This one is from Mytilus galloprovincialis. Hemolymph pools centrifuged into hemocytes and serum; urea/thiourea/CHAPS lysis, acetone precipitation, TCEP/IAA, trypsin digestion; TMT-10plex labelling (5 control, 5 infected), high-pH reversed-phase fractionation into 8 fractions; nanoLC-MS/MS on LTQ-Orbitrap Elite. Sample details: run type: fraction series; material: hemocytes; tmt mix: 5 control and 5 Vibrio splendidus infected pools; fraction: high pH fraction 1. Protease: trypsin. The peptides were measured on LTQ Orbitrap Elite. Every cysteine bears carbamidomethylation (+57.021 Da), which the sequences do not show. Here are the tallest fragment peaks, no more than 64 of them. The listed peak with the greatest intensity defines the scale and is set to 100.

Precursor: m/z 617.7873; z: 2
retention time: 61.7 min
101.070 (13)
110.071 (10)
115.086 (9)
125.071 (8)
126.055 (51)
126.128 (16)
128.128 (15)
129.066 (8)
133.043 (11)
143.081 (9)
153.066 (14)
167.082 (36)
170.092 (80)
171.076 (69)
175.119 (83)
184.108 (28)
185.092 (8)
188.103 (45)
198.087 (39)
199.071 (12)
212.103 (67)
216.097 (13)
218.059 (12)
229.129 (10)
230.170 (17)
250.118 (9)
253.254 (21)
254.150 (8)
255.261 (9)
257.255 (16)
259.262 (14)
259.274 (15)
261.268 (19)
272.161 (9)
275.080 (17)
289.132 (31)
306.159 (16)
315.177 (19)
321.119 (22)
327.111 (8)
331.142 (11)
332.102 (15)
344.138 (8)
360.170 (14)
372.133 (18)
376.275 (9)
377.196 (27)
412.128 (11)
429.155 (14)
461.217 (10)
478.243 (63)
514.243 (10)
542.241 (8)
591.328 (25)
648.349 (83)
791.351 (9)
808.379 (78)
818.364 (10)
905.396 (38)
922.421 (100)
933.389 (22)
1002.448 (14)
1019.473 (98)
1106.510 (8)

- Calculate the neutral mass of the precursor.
  1233.560 Da, calculated as (m/z − 1.00728) × 2.

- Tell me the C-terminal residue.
  R, that is, arginine.

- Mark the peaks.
  y1 +R at 175.119; y2 +M at 306.159; y3 +A at 377.196; y4 +T at 478.243; y5 +L at 591.328; y6 +G at 648.349; y7 +C at 808.379; y8 +N at 922.421; y9 +P at 1019.473; y10 +S at 1106.510; b2 +QS at 216.097; y2-NH3 at 289.132; y3-NH3 at 360.170; y4-NH3 at 461.217; y7-NH3 at 791.351; y8-NH3 at 905.396; y9-NH3 at 1002.448; b2-H2O at 198.087; b2-NH3 at 199.071; a1 at 101.070; a2 at 188.103; SP-H2O internal at 167.082; PN-CO internal at 184.108; SP internal at 185.092; PN internal at 212.103; CG internal at 218.059; GLT-H2O internal at 254.150; GLT internal at 272.161; NC internal at 275.080; CGL internal at 331.142; NCG internal at 332.102; PNC internal at 372.133; PNCG internal at 429.155; PNCGL internal at 542.241; immonium C(cam) at 133.043

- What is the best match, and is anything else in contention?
  * QSPNCGLTAMR (near certain)

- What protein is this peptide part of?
  Uncharacterized protein (MGAL_10B030133, A0A8B6GHG6), residues 76 to 86 (shared; other genes: 1).